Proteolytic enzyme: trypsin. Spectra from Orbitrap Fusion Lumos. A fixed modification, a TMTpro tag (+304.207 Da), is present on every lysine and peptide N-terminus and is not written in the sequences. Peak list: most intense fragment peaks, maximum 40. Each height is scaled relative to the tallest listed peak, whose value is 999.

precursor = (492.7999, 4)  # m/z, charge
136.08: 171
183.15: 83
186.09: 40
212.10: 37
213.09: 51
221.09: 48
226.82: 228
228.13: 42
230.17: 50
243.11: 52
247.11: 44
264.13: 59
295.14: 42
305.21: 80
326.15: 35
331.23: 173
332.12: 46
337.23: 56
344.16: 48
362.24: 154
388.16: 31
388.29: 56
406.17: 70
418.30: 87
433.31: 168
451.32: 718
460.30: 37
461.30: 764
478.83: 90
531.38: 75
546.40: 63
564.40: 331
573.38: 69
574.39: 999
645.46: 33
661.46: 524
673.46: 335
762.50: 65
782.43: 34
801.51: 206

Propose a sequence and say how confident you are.
GVIVQYGGQTPLK (prob. 99%)

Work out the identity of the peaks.
451.32 is y1 | 564.40 is y2 | 661.46 is y3 | 331.23 is y3++ | 762.50 is y4 | 362.24 is b1 | 461.30 is b2 | 574.39 is b3 | 673.46 is b4 | 801.51 is b5 | 433.31 is a2 | 546.40 is a3 | 645.46 is a4 | 186.09 is internal-GQ | 221.09 is internal-YG | 228.13 is internal-VQ | 243.11 is internal-GGQ | 344.16 is internal-GGQT | 406.17 is internal-QYGG | 136.08 is Imm-Y | 305.21 is whole tag

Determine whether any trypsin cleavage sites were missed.
Missed cleavages: none.

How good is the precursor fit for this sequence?
The m/z calculates to 492.7998, so the error is +0.2 ppm.